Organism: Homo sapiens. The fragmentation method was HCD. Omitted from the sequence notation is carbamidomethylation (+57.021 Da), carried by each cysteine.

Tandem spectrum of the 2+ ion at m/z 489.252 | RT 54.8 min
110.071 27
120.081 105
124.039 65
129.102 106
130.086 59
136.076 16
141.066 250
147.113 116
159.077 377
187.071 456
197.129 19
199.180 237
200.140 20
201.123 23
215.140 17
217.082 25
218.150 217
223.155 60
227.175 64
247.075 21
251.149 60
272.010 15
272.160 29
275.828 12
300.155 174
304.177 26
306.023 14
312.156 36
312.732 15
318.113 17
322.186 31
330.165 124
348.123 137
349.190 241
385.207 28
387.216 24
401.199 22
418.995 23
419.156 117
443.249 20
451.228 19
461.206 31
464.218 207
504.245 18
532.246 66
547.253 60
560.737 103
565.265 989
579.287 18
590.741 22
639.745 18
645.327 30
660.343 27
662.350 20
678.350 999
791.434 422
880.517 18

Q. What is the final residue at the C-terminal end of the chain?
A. Lysine, written K.

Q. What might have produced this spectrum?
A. {"GEIITDMAK": "99%"}

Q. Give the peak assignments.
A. 147.113 is y1 | 218.150 is y2 | 349.190 is y3 | 464.218 is y4 | 565.265 is y5 | 678.350 is y6 | 791.434 is y7 | 187.071 is b2 | 300.155 is b3 | 129.102 is y1-H2O | 130.086 is y1-NH3 | 200.140 is y2-H2O | 201.123 is y2-NH3 | 547.253 is y5-H2O | 660.343 is y6-H2O | 387.216 is y7-H2O 2+ | 159.077 is a2 | 272.160 is a3 | 197.129 is int IT-H2O | 199.180 is int II-CO | 215.140 is int IT | 217.082 is int TD | 227.175 is int II | 247.075 is int DM | 312.156 is int ITD-H2O | 318.113 is int DMA | 330.165 is int ITD | 348.123 is int TDM | 443.249 is int IITD | 461.206 is int ITDM

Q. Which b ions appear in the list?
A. b2 and b3.

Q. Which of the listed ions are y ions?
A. y1, y2, y3, y4, y5, y6 and y7.

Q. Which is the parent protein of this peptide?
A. Serine/threonine-protein kinase VRK1 (VRK1, Q99986), residues 26 to 34.